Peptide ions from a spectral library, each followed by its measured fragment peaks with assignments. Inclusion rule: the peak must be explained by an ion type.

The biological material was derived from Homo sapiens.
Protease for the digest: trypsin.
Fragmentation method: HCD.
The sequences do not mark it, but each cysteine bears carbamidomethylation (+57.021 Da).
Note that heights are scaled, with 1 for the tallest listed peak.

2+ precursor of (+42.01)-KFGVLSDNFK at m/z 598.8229
120.081   0.866 "Imm-F"
129.103   0.604 "y1-H2O"
130.087   0.181 "y1-NH3"
143.118   0.172 "a1"
147.113   0.335 "y1"
171.113   0.664 "b1"
173.129   0.147 "internal LS-CO"
201.124   0.137 "internal LS"
294.182   0.168 "y2"
318.182   0.094 "b2"
391.200   0.101 "y3-NH3"
408.225   0.246 "y3"
474.272   0.097 "b4"
589.816   0.214 "precursor-H2O(2+)"
590.309   0.780 "precursor-NH3(2+)"
610.285   0.284 "y5"
723.371   0.471 "y6"
772.394   0.086 "b7-NH3"
822.440   0.136 "y7"
879.460   1.000 "y8"
1026.530   0.541 "y9"
Reliability: almost certain, 99%

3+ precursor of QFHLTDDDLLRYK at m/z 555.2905
110.072   0.814 "Imm-H"
120.082   0.800 "Imm-F"
129.103   0.873 "y1-H2O"
130.087   0.505 "y1-NH3"
136.076   0.657 "Imm-Y"
147.077   0.228 "y2-NH3(2+)"
147.113   0.602 "y1"
215.140   0.157 "internal LT"
223.156   0.185 "internal HL-CO"
248.140   0.161 "a2"
251.151   0.373 "internal HL"
258.124   0.235 "b2-H2O"
346.728   0.453 "y5(2+)"
395.184   0.347 "b3-H2O"
396.167   0.486 "b3-NH3"
404.245   0.232 "y6(2+)"
420.189   0.159 "b7-H2O(2+)"
461.756   0.269 "y7(2+)"
463.579   0.261 "y11(3+)"
466.279   0.360 "y3"
477.701   0.226 "b8-H2O(2+)"
509.254   0.226 "b4-NH3"
549.285   0.464 "precursor-H2O(3+)"
549.617   0.708 "precursor-NH3(3+)"
569.791   0.308 "y9(2+)"
579.363   1.000 "y4"
626.337   0.323 "y10(2+)"
692.448   0.337 "y5"
694.867   0.317 "y11(2+)"
807.475   0.225 "y6"
955.380   0.236 "b8-NH3"
1138.573   0.186 "y9"
Reliability: almost certain, 99%

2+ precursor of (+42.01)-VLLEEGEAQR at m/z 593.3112
175.119   0.136 "y1"
215.139   0.121 "internal LE-CO"
227.176   0.151 "a2"
243.134   0.236 "internal LE"
255.171   0.715 "b2"
356.218   0.093 "internal LLE"
368.254   0.212 "b3"
374.214   0.193 "y3"
503.261   0.068 "y4"
560.280   0.518 "y5"
671.315   0.069 "y6-H2O"
689.321   0.690 "y6"
800.350   0.120 "y7-H2O"
818.364   1.000 "y7"
931.451   0.439 "y8"
Reliability: almost certain, 99%

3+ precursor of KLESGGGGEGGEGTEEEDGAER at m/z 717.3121
102.056   0.438 "Imm-E"
159.076   0.213 "internal GT"
175.120   0.134 "y1"
187.071   0.138 "internal GE"
231.098   0.150 "internal TE"
241.082   0.149 "internal EE-H2O"
243.135   0.140 "internal LE"
244.093   0.151 "internal GGE"
259.091   0.112 "internal EE"
304.161   0.276 "y2"
371.228   0.117 "b3"
375.200   0.111 "y3"
432.221   0.796 "y4"
537.720   0.104 "y10-H2O(2+)"
547.248   0.977 "y5"
659.267   0.102 "y6-NH3"
676.284   0.797 "y6"
686.348   0.099 "b8"
711.302   0.363 "precursor-H2O(3+)"
805.332   1.000 "y7"
815.390   0.448 "b9"
916.357   0.103 "y8-H2O"
929.438   0.374 "b11"
934.376   0.708 "y8"
1035.414   0.244 "y9"
1058.481   0.585 "b12"
1074.421   0.110 "y10-H2O"
1092.434   0.320 "y10"
1115.492   0.255 "b13"
1198.542   0.126 "b14-H2O"
Reliability: almost certain, 99%